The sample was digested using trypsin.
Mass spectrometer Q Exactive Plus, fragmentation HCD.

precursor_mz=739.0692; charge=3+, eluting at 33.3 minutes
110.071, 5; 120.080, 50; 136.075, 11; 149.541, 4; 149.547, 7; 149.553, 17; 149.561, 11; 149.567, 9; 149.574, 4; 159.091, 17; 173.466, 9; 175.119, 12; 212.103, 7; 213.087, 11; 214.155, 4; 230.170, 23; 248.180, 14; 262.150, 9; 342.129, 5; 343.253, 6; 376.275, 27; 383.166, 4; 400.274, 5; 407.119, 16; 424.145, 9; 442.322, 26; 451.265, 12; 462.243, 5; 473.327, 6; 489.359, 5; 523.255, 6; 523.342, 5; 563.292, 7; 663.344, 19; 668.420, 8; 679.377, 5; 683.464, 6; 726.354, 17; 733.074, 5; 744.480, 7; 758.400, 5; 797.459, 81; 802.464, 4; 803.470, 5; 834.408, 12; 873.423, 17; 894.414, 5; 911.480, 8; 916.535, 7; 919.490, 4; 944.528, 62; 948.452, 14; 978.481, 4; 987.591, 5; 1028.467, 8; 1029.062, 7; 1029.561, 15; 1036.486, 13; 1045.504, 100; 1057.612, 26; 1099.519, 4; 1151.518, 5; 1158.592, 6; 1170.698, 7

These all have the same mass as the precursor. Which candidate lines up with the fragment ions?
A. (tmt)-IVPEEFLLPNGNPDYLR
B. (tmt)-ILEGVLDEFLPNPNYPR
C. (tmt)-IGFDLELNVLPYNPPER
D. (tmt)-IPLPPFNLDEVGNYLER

(tmt)-IVPEEFLLPNGNPDYLR, listed as A. The number of matched b and y ions is 15 for A, 2 for B, 3 for C and 2 for D.

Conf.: firm, 99%
Explained peaks:
175.12,y(1)
451.27,y(3)
663.34,y(5)
834.41,y(7)
948.45,y(8)
1045.50,y(9)
523.26,y(9)^2
1158.59,y(10)
343.25,b(1)
442.32,b(2)
668.42,b(4)
797.46,b(5)
944.53,b(6)
1057.61,b(7)
1170.70,b(8)
916.54,a(6)
212.10,internal-PN
213.09,internal-PD
383.17,internal-PNGN
120.08,imm. F
136.08,imm. Y
230.17,cleaved tag